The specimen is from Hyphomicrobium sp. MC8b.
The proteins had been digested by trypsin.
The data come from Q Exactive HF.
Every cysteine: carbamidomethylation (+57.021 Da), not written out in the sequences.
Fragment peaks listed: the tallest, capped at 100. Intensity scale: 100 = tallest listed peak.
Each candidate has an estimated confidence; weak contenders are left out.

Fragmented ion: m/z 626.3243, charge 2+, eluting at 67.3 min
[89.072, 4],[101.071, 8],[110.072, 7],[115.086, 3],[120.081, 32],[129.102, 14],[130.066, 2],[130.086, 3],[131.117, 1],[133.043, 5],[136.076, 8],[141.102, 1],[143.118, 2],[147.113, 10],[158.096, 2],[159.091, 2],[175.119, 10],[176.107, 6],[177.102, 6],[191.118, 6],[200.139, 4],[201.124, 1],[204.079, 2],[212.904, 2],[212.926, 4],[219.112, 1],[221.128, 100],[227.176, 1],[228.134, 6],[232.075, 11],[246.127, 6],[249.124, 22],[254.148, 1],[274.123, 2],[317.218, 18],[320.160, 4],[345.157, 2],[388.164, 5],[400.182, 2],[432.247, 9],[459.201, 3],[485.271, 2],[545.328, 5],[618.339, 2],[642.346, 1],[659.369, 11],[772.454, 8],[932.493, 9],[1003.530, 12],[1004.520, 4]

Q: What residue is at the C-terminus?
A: K (lysine).

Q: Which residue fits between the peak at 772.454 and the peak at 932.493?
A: Difference 160.039, in line with cysteine (C) with carbamidomethylation (residue mass 160.031).

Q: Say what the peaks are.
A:
F immonium 120.081
y1-H2O 129.102
y1-NH3 130.086
C(cam) immonium 133.043
y1 147.113
internal-FA-CO 191.118
internal-IN-CO 200.139
internal-AC-CO 204.079
internal-FA 219.112
a2 221.128
internal-IN 228.134
internal-AC 232.075
internal-CI-CO 246.127
b2 249.124
internal-CI 274.123
y3 317.218
b3 320.160
internal-ACI 345.157
internal-CIN 388.164
internal-NIDG 400.182
y4 432.247
internal-ACIN 459.201
y5 545.328
y6-NH3 642.346
y6 659.369
y7 772.454
y8 932.493
y9 1003.530

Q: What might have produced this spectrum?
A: TFACINIDGLK
Confidence in the match: 0.99
Runners-up: none in contention